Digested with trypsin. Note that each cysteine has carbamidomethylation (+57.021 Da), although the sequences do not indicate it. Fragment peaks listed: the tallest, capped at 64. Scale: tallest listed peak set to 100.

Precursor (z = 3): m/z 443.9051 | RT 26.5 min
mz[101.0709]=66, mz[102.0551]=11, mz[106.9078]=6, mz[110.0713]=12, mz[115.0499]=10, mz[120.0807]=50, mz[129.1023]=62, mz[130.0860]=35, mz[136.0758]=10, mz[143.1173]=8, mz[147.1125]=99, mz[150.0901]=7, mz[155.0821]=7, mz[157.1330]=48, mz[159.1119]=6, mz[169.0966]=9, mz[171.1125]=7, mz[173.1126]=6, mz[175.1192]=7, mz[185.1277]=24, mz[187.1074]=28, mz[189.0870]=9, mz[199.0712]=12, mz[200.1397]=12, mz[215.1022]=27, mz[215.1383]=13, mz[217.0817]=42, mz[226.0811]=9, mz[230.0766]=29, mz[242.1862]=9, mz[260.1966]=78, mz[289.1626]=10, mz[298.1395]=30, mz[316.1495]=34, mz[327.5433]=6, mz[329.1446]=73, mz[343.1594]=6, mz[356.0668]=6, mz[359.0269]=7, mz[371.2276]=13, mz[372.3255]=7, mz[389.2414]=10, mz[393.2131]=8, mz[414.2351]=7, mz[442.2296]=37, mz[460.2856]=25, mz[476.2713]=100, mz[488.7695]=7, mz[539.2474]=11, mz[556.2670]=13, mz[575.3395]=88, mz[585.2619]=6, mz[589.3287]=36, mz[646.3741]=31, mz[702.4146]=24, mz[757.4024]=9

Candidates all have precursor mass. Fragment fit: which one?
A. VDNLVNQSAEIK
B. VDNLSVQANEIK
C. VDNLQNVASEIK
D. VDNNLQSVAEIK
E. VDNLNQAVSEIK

It's E: VDNLNQAVSEIK. How many b and y ions match? 7 for A, 6 for B, 8 for C, 8 for D and 10 for E.

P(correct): 0.99
Ions assigned:
- 147.1125: y1+
- 260.1966: y2+
- 389.2414: y3+
- 476.2713: y4+
- 575.3395: y5+
- 646.3741: y6+
- 215.1022: b2+
- 329.1446: b3+
- 442.2296: b4+
- 556.2670: b5+
- 129.1023: y1-H2O+
- 130.0860: y1-NH3+
- 242.1862: y2-H2O+
- 371.2276: y3-H2O+
- 757.4024: y7-NH3+
- 539.2474: b5-NH3+
- 187.1074: a2+
- 414.2351: a4+
- 143.1173: internal AV-CO
- 171.1125: internal AV
- 189.0870: internal SE-CO
- 199.0712: internal SE-H2O
- 217.0817: internal SE
- 230.0766: internal DN
- 298.1395: internal VSE-H2O
- 316.1495: internal VSE
- 343.1594: internal DNL
- 101.0709: imm. Q
- 102.0551: imm. E